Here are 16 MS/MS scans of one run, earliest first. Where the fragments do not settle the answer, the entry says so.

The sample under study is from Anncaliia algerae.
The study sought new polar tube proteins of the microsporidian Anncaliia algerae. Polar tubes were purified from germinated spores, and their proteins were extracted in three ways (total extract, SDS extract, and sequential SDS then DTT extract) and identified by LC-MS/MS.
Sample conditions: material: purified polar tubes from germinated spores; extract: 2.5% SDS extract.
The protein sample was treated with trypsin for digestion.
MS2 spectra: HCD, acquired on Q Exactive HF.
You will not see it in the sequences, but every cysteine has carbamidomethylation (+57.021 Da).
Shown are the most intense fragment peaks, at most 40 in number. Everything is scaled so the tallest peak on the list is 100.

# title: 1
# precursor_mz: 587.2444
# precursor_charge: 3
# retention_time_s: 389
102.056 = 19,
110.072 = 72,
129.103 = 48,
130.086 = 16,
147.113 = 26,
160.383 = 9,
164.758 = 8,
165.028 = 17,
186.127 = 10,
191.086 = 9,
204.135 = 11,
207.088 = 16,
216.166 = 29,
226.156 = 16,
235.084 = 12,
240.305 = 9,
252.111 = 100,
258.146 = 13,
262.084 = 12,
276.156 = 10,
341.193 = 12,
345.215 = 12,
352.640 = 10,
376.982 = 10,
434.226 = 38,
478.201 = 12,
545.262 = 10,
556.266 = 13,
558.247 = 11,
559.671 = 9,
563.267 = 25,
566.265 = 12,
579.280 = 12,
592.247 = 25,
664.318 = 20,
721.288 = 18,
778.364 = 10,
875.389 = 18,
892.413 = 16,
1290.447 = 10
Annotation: 147.113 = y1, 276.156 = y2, 434.226 = y4, 563.267 = y5, 664.318 = y6, 778.364 = y7, 892.413 = y8, 252.111 = b2, 478.201 = b4, 592.247 = b5, 721.288 = b6, 129.103 = y1-H2O, 130.086 = y1-NH3, 258.146 = y2-H2O, 545.262 = y5-H2O, 875.389 = y8-NH3, 235.084 = b2-NH3, 352.640 = b6-NH3²⁺, 262.084 = M[Oxidation]N internal, 102.056 = Imm-E, 110.072 = Imm-H
Possible sequences:
* HNPENEM[Oxidation]NNTEGTEK (99%)
Modified residues: oxidation on M7
Mass error: -0.1 ppm
Protein: Uncharacterized protein (H312_01427, A0A059F1T9)
Observed mass: 1758.711 Da

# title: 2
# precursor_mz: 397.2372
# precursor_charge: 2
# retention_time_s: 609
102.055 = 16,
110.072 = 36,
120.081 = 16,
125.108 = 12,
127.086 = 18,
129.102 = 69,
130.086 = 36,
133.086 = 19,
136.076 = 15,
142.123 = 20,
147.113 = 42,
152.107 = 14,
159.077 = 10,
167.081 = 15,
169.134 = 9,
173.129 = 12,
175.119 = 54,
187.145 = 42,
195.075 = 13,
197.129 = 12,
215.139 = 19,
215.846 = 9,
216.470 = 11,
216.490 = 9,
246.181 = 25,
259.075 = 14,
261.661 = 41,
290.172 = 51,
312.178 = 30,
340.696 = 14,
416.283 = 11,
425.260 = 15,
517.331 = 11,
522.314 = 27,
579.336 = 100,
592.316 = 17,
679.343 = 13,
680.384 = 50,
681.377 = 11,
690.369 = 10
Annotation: 175.119 = y1, 312.178 = y2, 425.260 = y3, 522.314 = y4, 261.661 = y4²⁺, 579.336 = y5, 290.172 = y5²⁺, 680.384 = y6, 340.696 = y6²⁺, 215.139 = b2, 197.129 = b2-H2O, 187.145 = a2, 159.077 = TG internal, 110.072 = Imm-H
Possible sequences:
* LTGPIHR (95%)
Modified residues: none
Mass error: -1.0 ppm
Protein: Ribosomal protein L13 (H312_01295, A0A059F2R5)
Observed mass: 792.460 Da

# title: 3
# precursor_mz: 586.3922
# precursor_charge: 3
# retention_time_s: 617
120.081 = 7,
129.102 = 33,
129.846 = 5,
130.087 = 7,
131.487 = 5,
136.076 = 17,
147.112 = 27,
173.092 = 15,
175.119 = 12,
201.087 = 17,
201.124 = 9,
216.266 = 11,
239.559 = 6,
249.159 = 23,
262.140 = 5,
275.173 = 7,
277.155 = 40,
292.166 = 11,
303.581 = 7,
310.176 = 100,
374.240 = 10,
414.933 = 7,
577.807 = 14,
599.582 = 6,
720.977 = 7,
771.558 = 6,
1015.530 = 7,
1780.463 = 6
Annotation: none made
Possible sequences: no reliable match
Observed mass: 1756.155 Da

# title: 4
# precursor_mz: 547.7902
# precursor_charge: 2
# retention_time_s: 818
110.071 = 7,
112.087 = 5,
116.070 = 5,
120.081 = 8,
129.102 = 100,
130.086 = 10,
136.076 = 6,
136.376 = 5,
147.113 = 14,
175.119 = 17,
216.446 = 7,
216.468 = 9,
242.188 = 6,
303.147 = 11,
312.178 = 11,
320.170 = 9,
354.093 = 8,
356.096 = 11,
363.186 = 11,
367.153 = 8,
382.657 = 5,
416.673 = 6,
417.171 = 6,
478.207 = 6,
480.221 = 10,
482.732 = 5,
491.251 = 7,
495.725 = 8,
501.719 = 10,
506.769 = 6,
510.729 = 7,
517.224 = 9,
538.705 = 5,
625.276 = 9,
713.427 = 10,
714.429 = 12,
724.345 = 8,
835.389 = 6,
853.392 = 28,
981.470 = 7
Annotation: 147.113 = y1, 363.186 = y3, 478.207 = y4, 625.276 = y5, 724.345 = y6, 853.392 = y7, 981.470 = y8, 491.251 = y8²⁺, 242.188 = b2, 129.102 = y1-H2O, 130.086 = y1-NH3, 835.389 = y7-H2O, 482.732 = y8-NH3²⁺, 120.081 = Imm-F
Possible sequences:
* IKEVFDSEK (98%)
Modified residues: none
Mass error: +0.3 ppm
Protein: T-complex protein 1, epsilon subunit (H312_01045, A0A059F2H0)
Observed mass: 1093.566 Da

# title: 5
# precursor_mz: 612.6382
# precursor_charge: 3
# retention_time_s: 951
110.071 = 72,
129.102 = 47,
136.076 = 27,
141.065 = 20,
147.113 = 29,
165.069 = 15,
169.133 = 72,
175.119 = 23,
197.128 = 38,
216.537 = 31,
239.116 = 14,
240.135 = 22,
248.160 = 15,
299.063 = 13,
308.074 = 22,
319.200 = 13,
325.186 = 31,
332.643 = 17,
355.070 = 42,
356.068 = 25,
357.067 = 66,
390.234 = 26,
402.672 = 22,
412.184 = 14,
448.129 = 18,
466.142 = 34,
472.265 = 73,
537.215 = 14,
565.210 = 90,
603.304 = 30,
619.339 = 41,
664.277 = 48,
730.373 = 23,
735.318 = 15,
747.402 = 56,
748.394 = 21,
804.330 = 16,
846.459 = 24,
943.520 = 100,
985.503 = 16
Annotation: 147.113 = y1, 248.160 = y2, 319.200 = y3, 390.234 = y4, 619.339 = y6, 747.402 = y7, 846.459 = y8, 943.520 = y9, 472.265 = y9²⁺, 308.074 = b2, 466.142 = b4, 565.210 = b5, 664.277 = b6, 735.318 = b7, 129.102 = y1-H2O, 730.373 = y7-NH3, 448.129 = b4-H2O, 804.330 = b8-H2O, 537.215 = a5, 169.133 = PV-CO internal, 197.128 = PV internal, 325.186 = PVQ internal
Possible sequences:
* M[Oxidation]CSAVVASAPVQTQAATK (99%)
Modified residues: oxidation on M1
Mass error: +0.6 ppm
Protein: 60S acidic ribosomal protein P2 (H312_01812, A0A059F175)
Observed mass: 1834.893 Da

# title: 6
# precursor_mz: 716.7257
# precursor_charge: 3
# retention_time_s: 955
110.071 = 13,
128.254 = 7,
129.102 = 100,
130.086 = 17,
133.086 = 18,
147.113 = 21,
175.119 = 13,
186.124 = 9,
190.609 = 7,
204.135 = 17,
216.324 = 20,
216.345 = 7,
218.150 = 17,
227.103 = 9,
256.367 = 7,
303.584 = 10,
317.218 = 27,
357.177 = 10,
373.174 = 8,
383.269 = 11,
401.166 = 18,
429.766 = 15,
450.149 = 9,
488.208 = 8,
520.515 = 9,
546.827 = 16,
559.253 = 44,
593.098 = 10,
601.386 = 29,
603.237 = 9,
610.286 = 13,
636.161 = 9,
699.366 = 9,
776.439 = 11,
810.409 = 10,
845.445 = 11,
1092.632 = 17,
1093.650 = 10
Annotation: 147.113 = y1, 218.150 = y2, 317.218 = y3, 1092.632 = y10, 546.827 = y10²⁺, 810.409 = b14²⁺, 129.102 = y1-H2O, 130.086 = y1-NH3, 845.445 = y15-NH3²⁺, 110.071 = Imm-H
Possible sequences:
* KIAEENEKNPESIHVIVAK (90%)
Modified residues: none
Mass error: -1.6 ppm
Protein: Large ribosomal subunit protein uL15/eL18 domain-containing protein (H312_03541, A0A059EWK5)
Observed mass: 2147.155 Da

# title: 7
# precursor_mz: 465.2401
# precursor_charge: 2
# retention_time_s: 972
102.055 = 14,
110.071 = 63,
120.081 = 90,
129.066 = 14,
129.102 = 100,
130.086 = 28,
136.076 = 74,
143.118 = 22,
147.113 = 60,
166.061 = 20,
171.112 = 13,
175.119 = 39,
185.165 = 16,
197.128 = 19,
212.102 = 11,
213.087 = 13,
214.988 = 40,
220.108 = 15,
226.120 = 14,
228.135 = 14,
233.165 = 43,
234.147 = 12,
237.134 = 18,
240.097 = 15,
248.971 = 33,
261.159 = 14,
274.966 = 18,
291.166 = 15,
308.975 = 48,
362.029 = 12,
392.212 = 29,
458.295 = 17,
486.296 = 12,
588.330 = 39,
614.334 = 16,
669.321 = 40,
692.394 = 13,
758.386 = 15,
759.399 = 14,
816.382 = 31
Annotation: 147.113 = y1, 234.147 = y2, 291.166 = y3, 392.212 = y4, 669.321 = y6, 816.382 = y7, 261.159 = b2, 129.102 = y1-H2O, 130.086 = y1-NH3, 233.165 = a2, 120.081 = Imm-F, 136.076 = Imm-Y
Possible sequences:
* IFNYTGSK (95%)
Modified residues: none
Mass error: +0.2 ppm
Protein: SEP domain-containing protein (H312_00006, A0A059F4X9)
Observed mass: 928.466 Da

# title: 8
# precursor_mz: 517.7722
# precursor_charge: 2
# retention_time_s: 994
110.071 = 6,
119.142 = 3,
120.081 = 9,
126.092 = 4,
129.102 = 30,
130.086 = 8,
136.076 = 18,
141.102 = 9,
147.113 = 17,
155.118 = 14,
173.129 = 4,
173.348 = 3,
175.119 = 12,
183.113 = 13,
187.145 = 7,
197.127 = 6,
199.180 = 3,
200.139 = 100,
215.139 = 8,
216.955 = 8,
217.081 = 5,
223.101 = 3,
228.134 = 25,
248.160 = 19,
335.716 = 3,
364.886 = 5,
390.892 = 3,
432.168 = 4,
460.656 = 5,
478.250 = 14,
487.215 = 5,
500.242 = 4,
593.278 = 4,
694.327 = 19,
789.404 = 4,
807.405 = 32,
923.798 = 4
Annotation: 147.113 = y1, 248.160 = y2, 478.250 = y4, 593.278 = y5, 694.327 = y6, 807.405 = y7, 228.134 = b2, 129.102 = y1-H2O, 130.086 = y1-NH3, 789.404 = y7-H2O, 200.139 = a2, 187.145 = IT-CO internal, 197.127 = IT-H2O internal, 215.139 = IT internal, 217.081 = TD internal
Possible sequences:
* NIITDTETK (98%)
Modified residues: none
Mass error: +0.7 ppm
Protein: Protein transport protein SEC31 (H312_02956, A0A059EXL3)
Observed mass: 1033.530 Da

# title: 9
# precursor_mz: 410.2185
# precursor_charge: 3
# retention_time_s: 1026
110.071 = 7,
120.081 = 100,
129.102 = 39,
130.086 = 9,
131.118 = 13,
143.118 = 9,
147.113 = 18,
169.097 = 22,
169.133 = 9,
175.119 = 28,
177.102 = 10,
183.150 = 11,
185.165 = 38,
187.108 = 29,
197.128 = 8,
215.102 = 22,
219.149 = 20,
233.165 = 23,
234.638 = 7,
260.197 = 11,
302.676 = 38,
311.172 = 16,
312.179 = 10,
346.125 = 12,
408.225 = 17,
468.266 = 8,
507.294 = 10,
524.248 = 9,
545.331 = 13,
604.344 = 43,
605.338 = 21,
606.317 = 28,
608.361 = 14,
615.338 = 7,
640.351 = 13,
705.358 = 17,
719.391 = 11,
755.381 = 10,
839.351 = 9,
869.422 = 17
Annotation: 175.119 = y1, 312.179 = y2, 640.351 = y5, 755.381 = y6, 869.422 = y7, 219.149 = a2, 110.071 = Imm-H, 120.081 = Imm-F
Possible sequences:
* VFINDSQLHR (99%)
Modified residues: none
Mass error: -1.9 ppm
Protein: Uncharacterized protein (H312_01970, A0A059F044)
Observed mass: 1227.634 Da

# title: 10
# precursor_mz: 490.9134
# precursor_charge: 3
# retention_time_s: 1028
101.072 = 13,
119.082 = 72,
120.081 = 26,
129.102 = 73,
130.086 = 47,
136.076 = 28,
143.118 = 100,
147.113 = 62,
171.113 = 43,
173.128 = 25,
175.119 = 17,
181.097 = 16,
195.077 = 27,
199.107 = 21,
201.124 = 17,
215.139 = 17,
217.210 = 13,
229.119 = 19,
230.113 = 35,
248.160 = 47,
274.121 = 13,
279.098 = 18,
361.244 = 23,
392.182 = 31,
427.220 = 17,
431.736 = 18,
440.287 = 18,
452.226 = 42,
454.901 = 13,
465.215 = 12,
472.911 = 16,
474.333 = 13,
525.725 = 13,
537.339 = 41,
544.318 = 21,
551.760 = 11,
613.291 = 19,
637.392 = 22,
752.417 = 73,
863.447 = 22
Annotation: 147.113 = y1, 551.760 = y9²⁺, 171.113 = b2, 129.102 = y1-H2O, 130.086 = y1-NH3, 143.118 = a2, 427.220 = PTVE internal
Possible sequences:
* GIPTVEIEM[Oxidation]HSNK (90%)
Modified residues: oxidation on M9
Mass error: -0.0 ppm
Protein: phosphopyruvate hydratase (H312_01500, A0A059F2B4)
Observed mass: 1469.718 Da

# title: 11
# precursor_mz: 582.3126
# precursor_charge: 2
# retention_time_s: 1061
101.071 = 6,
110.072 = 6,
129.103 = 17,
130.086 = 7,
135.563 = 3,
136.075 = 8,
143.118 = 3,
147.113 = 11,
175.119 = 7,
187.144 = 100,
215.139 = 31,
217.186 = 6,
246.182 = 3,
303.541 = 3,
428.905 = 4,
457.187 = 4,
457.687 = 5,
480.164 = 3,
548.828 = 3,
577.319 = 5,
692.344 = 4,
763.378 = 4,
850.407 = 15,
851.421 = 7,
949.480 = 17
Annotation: 147.113 = y1, 577.319 = y5, 692.344 = y6, 763.378 = y7, 850.407 = y8, 949.480 = y9, 215.139 = b2, 129.103 = y1-H2O, 130.086 = y1-NH3, 187.144 = a2
Possible sequences:
* TIVSADSTELK (98%)
Modified residues: none
Mass error: +2.2 ppm
Protein: Large ribosomal subunit protein uL18 C-terminal eukaryotes domain-containing protein (H312_02061, A0A059F0M7)
Observed mass: 1162.611 Da

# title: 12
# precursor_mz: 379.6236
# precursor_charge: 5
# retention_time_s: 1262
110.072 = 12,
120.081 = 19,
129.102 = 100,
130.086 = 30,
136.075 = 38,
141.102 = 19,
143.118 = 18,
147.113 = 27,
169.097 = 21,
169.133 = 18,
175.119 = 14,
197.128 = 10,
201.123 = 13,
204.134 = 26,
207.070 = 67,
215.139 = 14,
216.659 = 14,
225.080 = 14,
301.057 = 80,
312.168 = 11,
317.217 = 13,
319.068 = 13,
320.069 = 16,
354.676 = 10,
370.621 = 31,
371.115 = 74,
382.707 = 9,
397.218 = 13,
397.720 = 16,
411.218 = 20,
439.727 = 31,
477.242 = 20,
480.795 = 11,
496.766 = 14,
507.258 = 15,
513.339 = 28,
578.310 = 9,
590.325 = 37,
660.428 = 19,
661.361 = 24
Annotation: 147.113 = y1, 204.134 = y2, 317.217 = y3, 513.339 = y5, 480.795 = y9²⁺, 382.707 = b6²⁺, 411.218 = b7²⁺, 129.102 = y1-H2O, 130.086 = y1-NH3, 110.072 = Imm-H, 136.075 = Imm-Y
Possible sequences:
* ILRDEHGIGYVKPVLGK (90%)
Modified residues: none
Mass error: -1.1 ppm
Protein: Small ribosomal subunit protein uS15 N-terminal domain-containing protein (H312_01865, A0A059F083)
Observed mass: 1893.082 Da

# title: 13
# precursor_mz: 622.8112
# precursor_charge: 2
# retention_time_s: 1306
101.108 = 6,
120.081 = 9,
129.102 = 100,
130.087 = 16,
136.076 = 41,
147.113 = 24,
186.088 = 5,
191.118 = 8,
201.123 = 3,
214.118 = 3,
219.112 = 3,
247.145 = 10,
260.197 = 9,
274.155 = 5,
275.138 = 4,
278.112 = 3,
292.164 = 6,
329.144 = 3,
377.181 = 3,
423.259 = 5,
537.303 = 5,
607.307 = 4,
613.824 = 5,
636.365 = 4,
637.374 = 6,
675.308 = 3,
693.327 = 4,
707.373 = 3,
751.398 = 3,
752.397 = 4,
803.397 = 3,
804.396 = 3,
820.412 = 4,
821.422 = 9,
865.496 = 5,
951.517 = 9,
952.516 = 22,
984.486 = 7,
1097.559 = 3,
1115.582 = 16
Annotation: 147.113 = y1, 260.197 = y2, 423.259 = y3, 186.088 = b2, 129.102 = y1-H2O, 130.087 = y1-NH3, 101.108 = Imm-K, 136.076 = Imm-Y
Possible sequences:
* ANLSDGTYYIK (60%)
Observed mass: 1243.608 Da

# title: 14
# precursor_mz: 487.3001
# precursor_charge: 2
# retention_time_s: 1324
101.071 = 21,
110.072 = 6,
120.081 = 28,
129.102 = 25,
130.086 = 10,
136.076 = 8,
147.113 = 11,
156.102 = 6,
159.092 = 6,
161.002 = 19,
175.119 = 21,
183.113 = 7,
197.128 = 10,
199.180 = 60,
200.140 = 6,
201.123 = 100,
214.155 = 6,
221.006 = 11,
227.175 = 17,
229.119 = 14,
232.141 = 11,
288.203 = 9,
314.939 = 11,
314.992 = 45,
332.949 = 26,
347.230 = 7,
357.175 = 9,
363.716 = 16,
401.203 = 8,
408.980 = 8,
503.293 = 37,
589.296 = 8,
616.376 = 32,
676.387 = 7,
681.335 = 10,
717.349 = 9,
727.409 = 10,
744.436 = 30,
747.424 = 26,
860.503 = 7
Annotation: 147.113 = y1, 347.230 = y3, 676.387 = y6, 747.424 = y7, 860.503 = y8, 227.175 = b2, 129.102 = y1-H2O, 130.086 = y1-NH3, 199.180 = a2, 401.203 = ASLE internal
Possible sequences:
* ILASLEVTK (90%)
Modified residues: none
Mass error: +0.1 ppm
Protein: Transitional endoplasmic reticulum ATPase (H312_01968, A0A059F104)
Observed mass: 972.586 Da

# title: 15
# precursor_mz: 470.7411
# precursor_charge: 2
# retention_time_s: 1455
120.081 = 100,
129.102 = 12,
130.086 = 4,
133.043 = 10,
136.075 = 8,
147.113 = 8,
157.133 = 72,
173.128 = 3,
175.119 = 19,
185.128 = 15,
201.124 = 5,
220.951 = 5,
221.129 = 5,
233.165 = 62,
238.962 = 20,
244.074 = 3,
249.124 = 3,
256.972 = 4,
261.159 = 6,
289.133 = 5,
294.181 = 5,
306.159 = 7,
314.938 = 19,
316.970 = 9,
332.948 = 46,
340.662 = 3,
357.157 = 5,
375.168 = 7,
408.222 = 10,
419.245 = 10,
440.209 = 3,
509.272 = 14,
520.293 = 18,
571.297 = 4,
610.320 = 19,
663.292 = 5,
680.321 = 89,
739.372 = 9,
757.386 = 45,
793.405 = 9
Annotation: 175.119 = y1, 306.159 = y2, 419.245 = y3, 520.293 = y4, 680.321 = y5, 340.662 = y5²⁺, 793.405 = y6, 261.159 = b2, 289.133 = y2-NH3, 663.292 = y5-NH3, 233.165 = a2, 357.157 = ICT-H2O internal, 375.168 = ICT internal, 120.081 = Imm-F, 133.043 = Imm-C(cam)
Possible sequences:
* FICTLMR (95%)
Modified residues: only the fixed ones
Mass error: +0.7 ppm
Protein: Ribosomal protein S7 (H312_01494, A0A059F1P6)
Observed mass: 939.468 Da

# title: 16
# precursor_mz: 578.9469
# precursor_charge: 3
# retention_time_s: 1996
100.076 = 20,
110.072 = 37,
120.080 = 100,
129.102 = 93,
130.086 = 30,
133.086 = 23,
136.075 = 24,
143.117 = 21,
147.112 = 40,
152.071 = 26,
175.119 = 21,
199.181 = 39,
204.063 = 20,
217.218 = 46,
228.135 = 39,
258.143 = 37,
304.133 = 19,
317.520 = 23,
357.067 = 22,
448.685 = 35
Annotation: none made
Possible sequences: unknown
Observed mass: 1733.819 Da